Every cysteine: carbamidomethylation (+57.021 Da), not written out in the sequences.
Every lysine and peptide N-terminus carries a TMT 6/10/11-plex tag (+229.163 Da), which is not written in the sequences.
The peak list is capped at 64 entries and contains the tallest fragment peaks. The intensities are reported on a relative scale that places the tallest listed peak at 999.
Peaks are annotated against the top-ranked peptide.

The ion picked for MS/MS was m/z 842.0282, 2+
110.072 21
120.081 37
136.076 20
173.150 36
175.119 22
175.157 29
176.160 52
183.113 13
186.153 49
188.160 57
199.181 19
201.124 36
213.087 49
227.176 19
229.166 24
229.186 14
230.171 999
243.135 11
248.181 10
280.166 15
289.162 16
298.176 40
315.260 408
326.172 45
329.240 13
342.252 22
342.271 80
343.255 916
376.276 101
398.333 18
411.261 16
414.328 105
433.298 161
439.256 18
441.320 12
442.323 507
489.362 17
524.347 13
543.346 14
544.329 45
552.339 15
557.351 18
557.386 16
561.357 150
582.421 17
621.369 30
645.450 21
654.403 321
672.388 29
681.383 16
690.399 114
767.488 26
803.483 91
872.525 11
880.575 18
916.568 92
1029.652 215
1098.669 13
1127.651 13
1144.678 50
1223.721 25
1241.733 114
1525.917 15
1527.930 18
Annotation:
y1: 376.276
y2: 433.298
y3: 561.357
y4: 690.399
y5: 803.483
y6: 916.568
y7: 1029.652
y8: 1144.678
y9: 1241.733
y9++: 621.369
b1: 343.255
b2: 442.323
b4: 654.403
b5: 767.488
b6: 880.575
y3-H2O: 543.346
y3-NH3: 544.329
y4-H2O: 672.388
y8-NH3: 1127.651
y9-H2O: 1223.721
a1: 315.260
a2: 414.328
int. IL-CO: 199.181
int. PD: 213.087
int. IL: 227.176
int. LE: 243.135
int. PDI: 326.172
int. PDIL: 439.256
int. PDILL: 552.339
int. PDILLE: 681.383
intact tag: 230.171
Interpretation: IVPDILLEQGK (confidence 99%)
Modifications: only the fixed ones | Chemical formula: C72[13C]8H137N15[15N]2O21 | Precursor error: +2.0 ppm | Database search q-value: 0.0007 | Protein: Citrate synthase (Csl, Q80X68) | Protein positions: 383-393 | Measured neutral mass: 1682.042 Da

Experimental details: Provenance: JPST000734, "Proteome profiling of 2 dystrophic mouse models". The origin of the sample is Mus musculus. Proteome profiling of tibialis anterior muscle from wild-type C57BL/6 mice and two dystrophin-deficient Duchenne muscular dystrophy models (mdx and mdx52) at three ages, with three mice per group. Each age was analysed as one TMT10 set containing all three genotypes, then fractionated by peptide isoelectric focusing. Sample details: strain: C57BL/6 background; material: tibialis anterior muscle; health: mixed: healthy and Duchenne muscular dystrophy models; multiplexed genotypes: wild type, mdx, mdx52 (3 mice each); fraction: IEF fraction 29. The proteins had been digested by trypsin. Spectra were recorded on Q Exactive using HCD fragmentation.